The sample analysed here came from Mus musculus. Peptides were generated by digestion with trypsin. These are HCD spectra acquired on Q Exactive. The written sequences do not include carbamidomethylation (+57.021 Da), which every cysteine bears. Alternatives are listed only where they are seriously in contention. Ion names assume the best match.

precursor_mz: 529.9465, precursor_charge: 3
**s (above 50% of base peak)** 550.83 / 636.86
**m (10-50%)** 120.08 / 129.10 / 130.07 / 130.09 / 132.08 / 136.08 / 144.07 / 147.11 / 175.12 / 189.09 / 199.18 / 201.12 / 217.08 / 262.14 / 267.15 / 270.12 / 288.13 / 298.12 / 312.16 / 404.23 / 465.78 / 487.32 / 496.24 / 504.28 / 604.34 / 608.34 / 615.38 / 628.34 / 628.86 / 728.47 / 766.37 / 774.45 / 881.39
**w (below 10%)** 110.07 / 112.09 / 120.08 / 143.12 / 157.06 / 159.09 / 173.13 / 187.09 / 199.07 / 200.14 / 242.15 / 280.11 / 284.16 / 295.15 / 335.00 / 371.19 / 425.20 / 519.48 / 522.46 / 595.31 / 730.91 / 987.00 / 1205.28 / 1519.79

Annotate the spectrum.
- y1 +R, 175.12
- y4 +SAA, 404.23
- y6 +SL, 604.34
- y8 +GL, 774.45
- y9++ +R, 465.78
- y11++ +GI, 550.83
- y12++ +D, 608.34
- y13++ +G, 636.86
- y13-NH3++, 628.34
- b2-H2O, 298.12
- a2, 288.13
- Imm-R-NH3, 112.09
- Imm-W, 159.09

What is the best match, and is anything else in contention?
EWGDGIRGLSLSAAR 99%

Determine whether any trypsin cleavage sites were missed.
Uncut after R7; total 1.